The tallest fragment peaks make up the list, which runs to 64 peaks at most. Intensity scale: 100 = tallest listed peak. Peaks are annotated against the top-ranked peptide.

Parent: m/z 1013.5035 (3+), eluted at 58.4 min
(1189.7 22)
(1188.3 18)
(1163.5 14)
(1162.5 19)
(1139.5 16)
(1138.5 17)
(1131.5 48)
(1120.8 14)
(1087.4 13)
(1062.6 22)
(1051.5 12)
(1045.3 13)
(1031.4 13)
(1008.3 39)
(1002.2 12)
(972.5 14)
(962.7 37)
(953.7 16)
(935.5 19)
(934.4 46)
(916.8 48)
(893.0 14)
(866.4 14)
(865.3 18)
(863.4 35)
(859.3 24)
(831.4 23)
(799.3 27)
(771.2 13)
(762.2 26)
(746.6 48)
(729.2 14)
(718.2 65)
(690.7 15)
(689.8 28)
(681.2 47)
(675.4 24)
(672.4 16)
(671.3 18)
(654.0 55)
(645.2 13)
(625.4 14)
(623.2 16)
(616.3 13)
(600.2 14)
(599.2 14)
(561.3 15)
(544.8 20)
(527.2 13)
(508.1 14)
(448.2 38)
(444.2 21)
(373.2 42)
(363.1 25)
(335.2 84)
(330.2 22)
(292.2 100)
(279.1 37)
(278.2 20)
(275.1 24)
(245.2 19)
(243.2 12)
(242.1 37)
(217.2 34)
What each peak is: 1062.6: y_10 | 654.0: y_12++ | 718.2: y_13++ | 1120.8: y_20++ | 893.0: y_25+++ | 916.8: y_26+++ | 292.2: b_2 | 363.1: b_3 | 799.3: b_8 | 1162.5: b_11 | 625.4: b_12++ | 689.8: b_13++ | 746.6: b_14++ | 859.3: b_24+++ | 1031.4: b_10-H2O | 335.2: a_3 | 831.4: y_15++ or y_22+++ | 1163.5: b_11 iso1
Match: YQAGGANHYSISELLKPFEATSN(-17.03)LIGM(+15.99)K (speculative) / YQAGGANHYSISELLKP(+15.99)FEATSN(-17.03)LIGMK (speculative)

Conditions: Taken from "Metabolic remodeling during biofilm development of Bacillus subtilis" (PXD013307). Taxon: Bacillus subtilis subsp. subtilis NCIB 3610 = ATCC 6051 = DSM 10. Conditions of this sample: strain: NCIB 3610; material: pellicle biofilm cells; time: 28 h. The protein sample was treated with trypsin for digestion. Ions fragmented via HCD. MS2 resolution: low (0.5 m/z tolerance).